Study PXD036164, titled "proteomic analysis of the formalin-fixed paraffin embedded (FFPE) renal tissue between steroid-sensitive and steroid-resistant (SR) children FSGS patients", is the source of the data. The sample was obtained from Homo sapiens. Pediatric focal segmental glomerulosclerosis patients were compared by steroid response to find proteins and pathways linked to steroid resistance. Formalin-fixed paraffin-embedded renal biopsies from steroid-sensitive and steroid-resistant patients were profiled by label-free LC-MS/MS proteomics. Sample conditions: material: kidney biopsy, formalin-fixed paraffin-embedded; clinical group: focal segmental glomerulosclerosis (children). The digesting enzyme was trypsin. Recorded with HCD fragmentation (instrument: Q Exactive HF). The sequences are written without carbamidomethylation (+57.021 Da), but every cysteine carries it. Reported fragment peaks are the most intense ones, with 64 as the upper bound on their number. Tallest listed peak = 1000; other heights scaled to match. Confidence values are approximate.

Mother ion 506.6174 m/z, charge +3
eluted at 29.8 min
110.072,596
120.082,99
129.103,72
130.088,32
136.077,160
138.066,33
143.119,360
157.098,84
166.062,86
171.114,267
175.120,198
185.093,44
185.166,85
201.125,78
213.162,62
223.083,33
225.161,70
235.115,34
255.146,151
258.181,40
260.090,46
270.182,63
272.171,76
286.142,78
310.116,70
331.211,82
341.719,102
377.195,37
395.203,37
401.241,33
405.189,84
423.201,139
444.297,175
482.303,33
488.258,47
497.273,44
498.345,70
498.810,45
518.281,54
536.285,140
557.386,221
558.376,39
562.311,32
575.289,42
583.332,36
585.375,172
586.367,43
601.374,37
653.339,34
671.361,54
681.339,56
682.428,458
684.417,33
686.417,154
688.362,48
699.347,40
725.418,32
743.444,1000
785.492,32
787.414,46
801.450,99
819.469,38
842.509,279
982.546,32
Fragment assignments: imm. H at 110.072 | y6 at 682.428 | y1 at 175.120 | y5 at 585.375 | imm. Y at 136.077 | y2-NH3 at 255.146 | b5 at 536.285 | b4 at 423.201 | y6^2 at 341.719 | b1 at 166.062 | b4-H2O at 405.189 | y2 at 272.171 | y4 at 498.345 | b3 at 310.116 | b6-H2O at 681.339 | b6 at 699.347 | a4 at 395.203 | y7-H2O^2 at 401.241 | b2 at 223.083 | a1 at 138.066 | y8 at 982.546
Leading candidate: [Formyl]-HGSIIYHPSLLPR
Reliability: medium, 75%
Next best: [Formyl]-HGSIIYHPSILPR - very low, 15%
Observed mass: 1516.830 Da